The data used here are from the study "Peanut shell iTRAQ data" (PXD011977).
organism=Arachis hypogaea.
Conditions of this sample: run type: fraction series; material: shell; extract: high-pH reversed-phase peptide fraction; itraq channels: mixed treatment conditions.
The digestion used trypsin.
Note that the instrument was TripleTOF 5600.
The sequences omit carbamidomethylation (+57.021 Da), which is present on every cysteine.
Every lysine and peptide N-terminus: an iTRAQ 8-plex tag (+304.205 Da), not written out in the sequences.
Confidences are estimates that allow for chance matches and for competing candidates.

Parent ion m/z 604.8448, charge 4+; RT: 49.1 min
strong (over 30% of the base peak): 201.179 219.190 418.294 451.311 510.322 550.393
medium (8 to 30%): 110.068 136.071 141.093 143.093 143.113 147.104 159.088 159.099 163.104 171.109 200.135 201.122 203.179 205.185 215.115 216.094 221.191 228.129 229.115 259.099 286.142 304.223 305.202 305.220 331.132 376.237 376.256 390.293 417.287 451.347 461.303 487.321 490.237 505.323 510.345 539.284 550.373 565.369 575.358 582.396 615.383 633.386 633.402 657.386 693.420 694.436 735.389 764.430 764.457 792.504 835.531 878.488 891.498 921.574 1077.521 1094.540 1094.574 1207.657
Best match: LSQMNTDLFGGIDAVVK
Probability correct: 99%
Modifications: only the fixed ones; Calculated monoisotopic mass: 2415.3293 Da; Cleavages seen: 9 of 16; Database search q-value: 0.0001; Precursor neutral mass: 2415.350 Da
Interpreted peaks:
418.29	b1+
451.31	y1+
487.32	b2-H2O+
505.32	b2+
550.39	y2+
615.38	b3-H2O+
633.39	b3+
764.43	b4+
835.53	y5+
878.49	b5+
1077.52	b7-NH3+
1094.54	b7+